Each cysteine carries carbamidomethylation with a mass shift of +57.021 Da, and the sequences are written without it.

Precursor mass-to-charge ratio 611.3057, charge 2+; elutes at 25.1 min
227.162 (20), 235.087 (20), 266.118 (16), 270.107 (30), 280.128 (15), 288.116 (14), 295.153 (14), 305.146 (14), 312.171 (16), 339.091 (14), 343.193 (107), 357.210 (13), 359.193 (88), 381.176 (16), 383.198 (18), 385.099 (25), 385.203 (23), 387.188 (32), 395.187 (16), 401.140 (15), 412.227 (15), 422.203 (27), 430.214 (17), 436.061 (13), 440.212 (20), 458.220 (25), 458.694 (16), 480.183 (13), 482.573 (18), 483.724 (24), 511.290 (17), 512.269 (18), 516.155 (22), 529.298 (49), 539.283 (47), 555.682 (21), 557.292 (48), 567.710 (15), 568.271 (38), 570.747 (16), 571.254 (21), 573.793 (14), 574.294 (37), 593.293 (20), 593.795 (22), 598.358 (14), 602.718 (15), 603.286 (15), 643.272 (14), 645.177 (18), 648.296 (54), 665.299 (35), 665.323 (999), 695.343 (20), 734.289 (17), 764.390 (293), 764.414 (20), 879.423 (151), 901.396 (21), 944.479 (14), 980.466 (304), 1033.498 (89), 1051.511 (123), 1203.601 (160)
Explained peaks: internal ATD-H2O = 270.11; internal ATD = 288.12; b4 = 343.19; internal ATDV = 387.19; y7++ = 440.21; b5 = 458.22; a6 = 529.30; b6-H2O = 539.28; b6 = 557.29; y4 = 568.27; y10-H2O++ = 573.79; y5-NH3 = 648.30; y5 = 665.32; y6 = 764.39; y7 = 879.42; y8 = 980.47; y9-H2O = 1033.50; y9 = 1051.51
Potential peptides:
1. GIATDVPTYER | 0.99
PTMs: none | Matched intensity: 70% | Taxon: Caulobacter vibrioides | Precursor neutral mass: 1220.597 Da | Order not fixed by the main ion series: G1-I2, T8-R11

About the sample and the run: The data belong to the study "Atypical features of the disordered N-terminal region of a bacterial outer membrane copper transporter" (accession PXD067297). Sample source (organism): Caulobacter vibrioides NA1000. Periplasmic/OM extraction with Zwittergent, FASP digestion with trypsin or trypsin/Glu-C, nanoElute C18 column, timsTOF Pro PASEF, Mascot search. Recorded for this sample: strain: NA1000; medium: PYE. The protease used was trypsin. Data acquired on timsTOF Pro.